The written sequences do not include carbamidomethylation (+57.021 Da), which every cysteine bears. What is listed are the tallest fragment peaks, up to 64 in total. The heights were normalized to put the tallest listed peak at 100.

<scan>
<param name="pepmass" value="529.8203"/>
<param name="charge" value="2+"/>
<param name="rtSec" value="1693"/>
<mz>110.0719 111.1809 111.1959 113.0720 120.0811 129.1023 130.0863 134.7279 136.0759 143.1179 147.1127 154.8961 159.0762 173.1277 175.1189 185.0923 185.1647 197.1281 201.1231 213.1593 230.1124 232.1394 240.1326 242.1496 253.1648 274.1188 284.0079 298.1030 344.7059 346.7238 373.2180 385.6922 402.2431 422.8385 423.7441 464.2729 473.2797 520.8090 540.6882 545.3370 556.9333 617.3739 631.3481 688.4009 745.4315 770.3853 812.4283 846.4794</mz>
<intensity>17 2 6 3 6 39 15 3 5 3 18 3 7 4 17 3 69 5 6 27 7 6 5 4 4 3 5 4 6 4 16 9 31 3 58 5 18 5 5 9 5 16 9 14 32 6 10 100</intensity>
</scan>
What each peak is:
159.08 int(TG)
173.13 int(VT-CO)
175.12 y1
185.16 a2
201.12 int(VT)
213.16 b2
230.11 int(TGA)
232.14 y2
344.71 y7++
373.22 y8++
402.24 y4
423.74 y9++
464.27 y10-H2O++
473.28 y10++
520.81 parent-H2O++
617.37 y6
688.40 y7
745.43 y8
846.48 y9
First choice: IVTGASKGIGR
Probability correct: 0.99
Mods: none; Chemical formula: C45H83N15O14; Theoretical neutral mass: 1057.6244 Da; Precursor mass error: +1.6 ppm; Intensity explained: 68%; Source protein: 11-beta-hydroxysteroid dehydrogenase 1 (HSD11B1, P28845); Protein positions: 38-48; Taxon: Homo sapiens; Order not fixed by the main ion series: S6-K7, G8-I9

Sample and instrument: The sample is from Homo sapiens. Precursor fragmentation: HCD.